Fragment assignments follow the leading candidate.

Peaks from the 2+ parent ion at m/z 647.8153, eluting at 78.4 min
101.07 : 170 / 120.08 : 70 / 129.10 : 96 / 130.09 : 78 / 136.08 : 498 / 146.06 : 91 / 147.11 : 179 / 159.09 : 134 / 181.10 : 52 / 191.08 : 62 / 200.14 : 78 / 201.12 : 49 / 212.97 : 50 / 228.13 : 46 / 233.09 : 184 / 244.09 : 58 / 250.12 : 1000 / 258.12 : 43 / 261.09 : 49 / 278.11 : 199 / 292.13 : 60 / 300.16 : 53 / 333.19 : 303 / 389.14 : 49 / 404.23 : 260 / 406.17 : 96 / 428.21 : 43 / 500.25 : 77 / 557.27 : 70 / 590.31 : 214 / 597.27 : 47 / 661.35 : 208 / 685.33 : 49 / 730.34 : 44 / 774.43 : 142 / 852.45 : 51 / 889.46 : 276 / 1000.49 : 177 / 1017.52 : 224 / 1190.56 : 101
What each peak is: y1 (147.11); y2 (333.19); y3 (404.23); y4 (590.31); y5 (661.35); y6 (774.43); y7 (889.46); y8 (1017.52); b2 (278.11); b3 (406.17); y1-H2O (129.10); y1-NH3 (130.09); y8-NH3 (1000.49); y8-H2O(2+) (500.25); b2-NH3 (261.09); b3-NH3 (389.14); a2 (250.12); QD internal (244.09); AW internal (258.12); YQ internal (292.13); DLA internal (300.16); QDLA internal (428.21); immonium Q (101.07); immonium Y (136.08); immonium W (159.09)
Match: NYQDLAWAWK - very strong, 99%
Modified residues: none; Elemental formula: C62H83N15O16; Error: +1.4 ppm; Source protein: Angiotensin-converting enzyme (ACE, P12820); Residues: 779-788; Species: Bos taurus; Residues the ladder does not order: N1-Y2

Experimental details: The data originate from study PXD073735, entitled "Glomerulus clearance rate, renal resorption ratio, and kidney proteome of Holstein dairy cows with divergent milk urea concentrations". The sample comes from Bos taurus. Sample conditions: strain: German Holstein; material: kidney cortex and medulla; medium: total mixed ration, 15% crude protein. The enzyme used for digestion was trypsin. Spectra were acquired on Q Exactive HF.